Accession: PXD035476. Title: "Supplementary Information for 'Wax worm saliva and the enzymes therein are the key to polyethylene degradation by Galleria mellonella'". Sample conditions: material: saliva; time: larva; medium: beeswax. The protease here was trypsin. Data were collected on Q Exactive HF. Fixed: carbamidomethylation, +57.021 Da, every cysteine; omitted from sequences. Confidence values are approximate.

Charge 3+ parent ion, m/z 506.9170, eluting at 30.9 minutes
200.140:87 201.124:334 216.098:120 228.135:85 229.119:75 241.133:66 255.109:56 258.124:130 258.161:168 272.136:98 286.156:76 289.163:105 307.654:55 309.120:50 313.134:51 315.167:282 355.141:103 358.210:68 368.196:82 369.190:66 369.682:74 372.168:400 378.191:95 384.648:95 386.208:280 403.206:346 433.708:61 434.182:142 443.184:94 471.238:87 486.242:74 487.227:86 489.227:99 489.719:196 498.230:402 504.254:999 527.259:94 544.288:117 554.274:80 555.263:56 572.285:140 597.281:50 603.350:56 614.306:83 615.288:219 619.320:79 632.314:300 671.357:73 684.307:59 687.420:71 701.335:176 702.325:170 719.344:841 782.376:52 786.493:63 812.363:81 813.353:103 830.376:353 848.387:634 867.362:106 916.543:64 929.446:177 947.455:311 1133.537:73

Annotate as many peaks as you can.
289.163 = y2 | 403.206 = y3 | 504.254 = y4 | 632.314 = y5 | 719.344 = y6 | 848.387 = y7 | 947.455 = y8 | 1133.537 = y9 | 201.124 = b2 | 315.167 = b3 | 386.208 = b4 | 572.285 = b5 | 671.357 = b6 | 272.136 = y2-17 | 486.242 = y4-18 | 487.227 = y4-17 | 614.306 = y5-18 | 615.288 = y5-17 | 307.654 = y5-18^2 | 701.335 = y6-18 | 702.325 = y6-17 | 830.376 = y7-18 | 929.446 = y8-18 | 368.196 = b4-18 | 554.274 = b5-18 | 555.263 = b5-17 | 358.210 = a4 | 544.288 = a5 | 200.140 = int IN-28 | 216.098 = int SQ | 228.135 = int IN | 229.119 = int VE | 258.124 = int AW | 258.161 = int WV-28 | 286.156 = int WV | 372.168 = int NAW | 471.238 = int NAWV

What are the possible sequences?
SINAWVESQTNNR
Estimated confidence: 99%

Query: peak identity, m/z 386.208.
Assignment for m/z 386.208: b4, i.e. the first 4 residues (SINA), charge 1+.